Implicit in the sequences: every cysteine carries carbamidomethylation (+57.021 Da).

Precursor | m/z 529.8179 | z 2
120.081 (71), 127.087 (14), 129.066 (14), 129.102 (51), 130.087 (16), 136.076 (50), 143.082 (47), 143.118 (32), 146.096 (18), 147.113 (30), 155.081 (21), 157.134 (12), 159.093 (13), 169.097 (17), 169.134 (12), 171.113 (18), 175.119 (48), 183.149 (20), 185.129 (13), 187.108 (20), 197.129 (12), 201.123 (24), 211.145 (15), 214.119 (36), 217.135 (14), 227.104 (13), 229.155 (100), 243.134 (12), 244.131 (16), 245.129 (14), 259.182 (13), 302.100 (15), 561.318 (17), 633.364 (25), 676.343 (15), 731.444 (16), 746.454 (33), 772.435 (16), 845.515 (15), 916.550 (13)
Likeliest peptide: AAAVILEMIK
ID confidence: very high
PTMs: none | Molecular formula: C48H87N11O13S | Calculated mass: 1057.6206 Da | Explained intensity: 27% | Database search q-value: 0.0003 | Measured neutral mass: 1057.621 Da | Order taken from the database: L6-I9
Peak labels: y1 147.113, y5 633.364, y6 746.454, y7 845.515, y8 916.550, b2 143.082, b3 214.119, y1-H2O 129.102, y1-NH3 130.087

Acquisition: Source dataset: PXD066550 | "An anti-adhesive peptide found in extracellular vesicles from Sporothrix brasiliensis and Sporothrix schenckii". Material from Sporothrix sp. was analysed. Enzymatic digestion was performed using trypsin. Instrument: Orbitrap Exploris 480 (fragmentation by HCD).